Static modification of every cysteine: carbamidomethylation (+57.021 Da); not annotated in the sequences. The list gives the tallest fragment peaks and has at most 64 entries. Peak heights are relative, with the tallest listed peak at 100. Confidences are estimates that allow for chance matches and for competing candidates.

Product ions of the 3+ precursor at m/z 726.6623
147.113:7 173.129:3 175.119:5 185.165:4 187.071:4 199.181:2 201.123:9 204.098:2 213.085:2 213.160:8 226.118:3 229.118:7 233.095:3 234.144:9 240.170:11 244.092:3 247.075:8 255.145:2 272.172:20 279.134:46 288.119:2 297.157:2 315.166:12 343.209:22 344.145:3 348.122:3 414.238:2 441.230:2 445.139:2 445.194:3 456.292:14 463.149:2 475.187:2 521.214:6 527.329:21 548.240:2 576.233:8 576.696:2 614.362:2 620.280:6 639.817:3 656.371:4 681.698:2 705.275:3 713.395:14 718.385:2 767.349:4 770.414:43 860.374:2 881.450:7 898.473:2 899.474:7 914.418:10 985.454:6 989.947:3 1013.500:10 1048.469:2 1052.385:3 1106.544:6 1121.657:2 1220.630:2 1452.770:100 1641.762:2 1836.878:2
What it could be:
#1 MDTDLETMDLDQGGEALAPR | 99%
Calculated monoisotopic mass: 2176.9616 Da | Species: Mus musculus | Neutral mass: 2176.965 Da | Residues the ladder does not order: M1-D2, T7-D9
Fragment ions:
175.119 → y1
272.172 → y2
343.209 → y3
456.292 → y4
527.329 → y5
656.371 → y6
713.395 → y7
770.414 → y8
898.473 → y9
1013.500 → y10
247.075 → b2
348.122 → b3
463.149 → b4
576.233 → b5
705.275 → b6
1052.385 → b9
255.145 → y2-17
881.450 → y9-17
441.230 → y9-17^2
445.139 → b4-18
548.240 → a5
244.092 → int(GGE)
344.145 → int(DLD)
445.194 → int(DTDL)
475.187 → int(MDLD)

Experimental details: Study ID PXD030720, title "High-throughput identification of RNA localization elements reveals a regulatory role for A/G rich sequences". This sample is of Mus musculus origin. The study identifies RNA sequence elements in mouse 3′ UTRs that direct transcripts to neurites, using a massively parallel reporter assay in neuronal cell lines. Proteins binding the identified localization elements were found by pull-down with desthiobiotinylated RNA probes from lysates of differentiated CAD or N2a cells, followed by LC-MS/MS. Sample details: material: RNA pull-down eluate from differentiated neuronal cell lysate; extract: desthiobiotinylated RNA affinity purification. Cleavage enzyme: trypsin. Note that the instrument was Q Exactive HF. Fragment m/z values are singly charged equivalents where a charge could be assigned, and as recorded otherwise.